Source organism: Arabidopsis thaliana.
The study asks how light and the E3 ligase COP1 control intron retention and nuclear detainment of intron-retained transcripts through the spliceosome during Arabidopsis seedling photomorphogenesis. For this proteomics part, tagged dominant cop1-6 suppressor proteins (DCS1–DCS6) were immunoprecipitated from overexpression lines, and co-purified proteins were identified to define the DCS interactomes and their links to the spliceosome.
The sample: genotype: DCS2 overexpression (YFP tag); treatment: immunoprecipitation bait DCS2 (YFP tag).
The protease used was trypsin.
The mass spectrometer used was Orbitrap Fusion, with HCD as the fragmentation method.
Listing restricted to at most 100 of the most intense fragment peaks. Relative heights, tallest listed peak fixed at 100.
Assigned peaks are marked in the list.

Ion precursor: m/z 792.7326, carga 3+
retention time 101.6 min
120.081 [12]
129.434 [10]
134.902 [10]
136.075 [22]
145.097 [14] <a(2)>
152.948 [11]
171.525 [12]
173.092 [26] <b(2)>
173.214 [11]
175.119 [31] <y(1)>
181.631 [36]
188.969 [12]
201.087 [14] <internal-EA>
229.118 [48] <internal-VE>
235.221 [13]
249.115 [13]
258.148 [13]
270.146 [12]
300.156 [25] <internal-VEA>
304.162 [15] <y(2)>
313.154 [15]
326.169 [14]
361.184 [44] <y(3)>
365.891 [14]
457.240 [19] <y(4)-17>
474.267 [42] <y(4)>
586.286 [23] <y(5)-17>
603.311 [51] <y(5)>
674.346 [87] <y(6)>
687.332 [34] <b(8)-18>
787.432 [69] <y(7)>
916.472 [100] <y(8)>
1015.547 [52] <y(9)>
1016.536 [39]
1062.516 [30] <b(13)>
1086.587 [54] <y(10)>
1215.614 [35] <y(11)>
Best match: TASSSATVSGGGVVEAVELAEIGER [almost certain, 99%]
Mods: none
Chemical formula: C98H166N28O40
Mass error: -2.4 ppm
Matched intensity: 75%
Backbone bonds with an ion: 13 of 24
Observed mass: 2375.176 Da